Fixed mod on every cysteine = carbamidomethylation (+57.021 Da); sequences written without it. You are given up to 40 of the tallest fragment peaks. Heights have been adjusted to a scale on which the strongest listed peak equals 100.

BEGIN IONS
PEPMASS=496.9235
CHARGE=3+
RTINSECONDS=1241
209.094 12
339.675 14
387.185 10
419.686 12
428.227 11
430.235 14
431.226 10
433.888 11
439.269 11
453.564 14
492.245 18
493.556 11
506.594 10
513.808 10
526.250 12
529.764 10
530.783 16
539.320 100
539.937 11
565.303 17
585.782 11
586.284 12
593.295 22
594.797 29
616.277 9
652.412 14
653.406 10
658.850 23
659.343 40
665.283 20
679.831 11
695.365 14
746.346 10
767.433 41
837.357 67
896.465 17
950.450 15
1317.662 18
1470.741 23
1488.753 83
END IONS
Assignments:
* 539.320 = y_4
* 652.412 = y_5 +I
* 767.433 = y_6 +D
* 896.465 = y_7 +E
* 594.797 = y_9++ +EY
* 658.850 = y_10++ +K
* 430.235 = b_4
* 593.295 = b_5 +Y
* 837.357 = b_7 +ED
* 950.450 = b_8 +I
* 526.250 = b_9++ +T
* 585.782 = y_9-H2O++
* 586.284 = y_9-NH3++
* 565.303 = a_5
* 492.245 = internal AKEY
Shortlist:
* TAKEYEDITYKK (firm, 99%)
Error: -1.4 ppm
Matched intensity: 50%
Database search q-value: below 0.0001
Protein match: 1,4-dihydroxy-2-naphthoyl-CoA synthase (menB, A0A3M7L7V9)
Protein's organism: Chryseobacterium nematophagum
Precursor neutral mass: 1487.749 Da
Order not fixed by the main ion series: T1-A2, Y10-K12

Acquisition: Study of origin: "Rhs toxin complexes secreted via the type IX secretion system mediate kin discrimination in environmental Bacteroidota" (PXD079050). The sample under study is from Chryseobacterium nematophagum. Conditions of this sample: material: culture supernatant (secreted proteins); time: overnight culture; extract: TCA precipitation. Protease used: trypsin. Which instrument? timsTOF HT.